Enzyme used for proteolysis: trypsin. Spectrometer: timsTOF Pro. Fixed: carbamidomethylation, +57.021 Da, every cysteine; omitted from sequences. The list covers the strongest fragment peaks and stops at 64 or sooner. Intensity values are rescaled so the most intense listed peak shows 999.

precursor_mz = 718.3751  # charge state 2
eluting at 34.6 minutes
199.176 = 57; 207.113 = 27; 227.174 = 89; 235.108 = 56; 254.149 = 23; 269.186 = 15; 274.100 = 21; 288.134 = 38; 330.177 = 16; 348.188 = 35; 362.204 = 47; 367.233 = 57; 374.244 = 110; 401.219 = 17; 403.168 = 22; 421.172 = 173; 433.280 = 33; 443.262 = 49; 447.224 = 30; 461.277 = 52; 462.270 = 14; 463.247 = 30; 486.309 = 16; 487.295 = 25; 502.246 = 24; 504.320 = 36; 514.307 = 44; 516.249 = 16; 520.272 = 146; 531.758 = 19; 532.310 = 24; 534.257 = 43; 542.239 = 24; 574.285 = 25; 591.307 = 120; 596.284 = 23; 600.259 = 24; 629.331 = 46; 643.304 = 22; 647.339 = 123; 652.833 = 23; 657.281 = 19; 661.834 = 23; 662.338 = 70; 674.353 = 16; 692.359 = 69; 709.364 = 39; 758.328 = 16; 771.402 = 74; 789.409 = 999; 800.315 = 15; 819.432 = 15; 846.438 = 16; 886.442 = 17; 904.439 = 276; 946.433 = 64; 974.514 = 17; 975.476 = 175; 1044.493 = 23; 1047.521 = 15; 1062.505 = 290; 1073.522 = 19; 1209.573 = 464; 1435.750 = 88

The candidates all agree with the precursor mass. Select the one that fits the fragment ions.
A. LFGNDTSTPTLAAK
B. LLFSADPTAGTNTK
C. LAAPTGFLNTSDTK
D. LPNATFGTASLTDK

LLFSADPTAGTNTK (B). Number of matched b and y ions: 1 for A, 17 for B, 1 for C and 1 for D.

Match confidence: secure, 99%
What each peak is:
- 362.204: y3
- 463.247: y4
- 520.272: y5
- 591.307: y6
- 692.359: y7
- 789.409: y8
- 904.439: y9
- 975.476: y10
- 1062.505: y11
- 531.758: y11++
- 1209.573: y12
- 661.834: y13++
- 227.174: b2
- 374.244: b3
- 461.277: b4
- 532.310: b5
- 647.339: b6
- 574.285: y6-NH3
- 674.353: y7-H2O
- 771.402: y8-H2O
- 1044.493: y11-H2O
- 596.284: y12-H2O++
- 652.833: y13-H2O++
- 443.262: b4-H2O
- 514.307: b5-H2O
- 629.331: b6-H2O
- 433.280: a4
- 504.320: a5
- 709.364: p-H2O++
- 1435.750: p
- 207.113: int FS-CO
- 235.108: int FS
- 421.172: int FSAD